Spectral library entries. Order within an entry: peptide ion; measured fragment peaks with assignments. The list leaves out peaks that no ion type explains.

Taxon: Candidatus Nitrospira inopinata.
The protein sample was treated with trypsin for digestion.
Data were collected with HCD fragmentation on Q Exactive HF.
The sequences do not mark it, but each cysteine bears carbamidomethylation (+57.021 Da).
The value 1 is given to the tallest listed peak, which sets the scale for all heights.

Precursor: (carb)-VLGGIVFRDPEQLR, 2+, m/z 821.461
115.087 (0.07)[a1] 120.081 (0.08)[immonium F] 143.082 (0.07)[b1] 158.093 (0.04)[y1-NH3]
171.113 (0.02)[internal-LG] 175.119 (0.23)[y1] 228.135 (0.05)[internal-LGG] 256.166 (0.03)[b2]
288.203 (0.02)[y2] 313.188 (0.04)[b3] 327.203 (0.03)[internal-GGIV] 355.161 (0.02)[internal-PEQ]
370.209 (0.12)[b4] 416.263 (0.09)[y3] 483.294 (0.02)[b5] 625.331 (0.03)[y5-NH3]
642.358 (1.00)[y5] 757.386 (0.03)[y6] 812.453 (0.02)[parent-H2O 2+] 812.946 (0.21)[parent-NH3 2+]
896.463 (0.03)[y7-NH3] 983.533 (0.06)[b9-NH3] 1000.560 (0.60)[b9] 1043.531 (0.06)[y8-NH3]
1142.599 (0.07)[y9-NH3] 1226.647 (0.04)[b11] 1369.726 (0.05)[y12-NH3] 1439.802 (0.03)[a13]
1467.803 (0.02)[b13]
Conf.: high, 90%

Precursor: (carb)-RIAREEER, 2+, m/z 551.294
86.097 (0.02)[immonium L/I] 102.056 (0.02)[immonium E] 112.088 (0.05)[immonium R-NH3] 157.109 (0.07)[y1-H2O]
158.093 (0.02)[y1-NH3] 175.119 (0.42)[y1] 200.115 (0.01)[b1] 286.151 (0.02)[y2-H2O]
304.162 (0.16)[y2] 433.206 (0.04)[y3] 442.734 (0.02)[y7-H2O 2+] 451.739 (0.07)[y7 2+]
464.236 (0.03)[b7 2+] 523.310 (0.03)[b4-NH3] 542.291 (0.10)[parent-H2O 2+] 542.779 (1.00)[parent-NH3 2+]
544.238 (0.02)[y4-H2O] 562.247 (0.02)[y4] 652.354 (0.02)[b5-NH3] 781.396 (0.04)[b6-NH3]
884.462 (0.04)[y7-H2O] 885.451 (0.02)[y7-NH3] 902.468 (0.03)[y7] 910.439 (0.05)[b7-NH3]
927.470 (0.02)[b7]
Conf.: high, 90%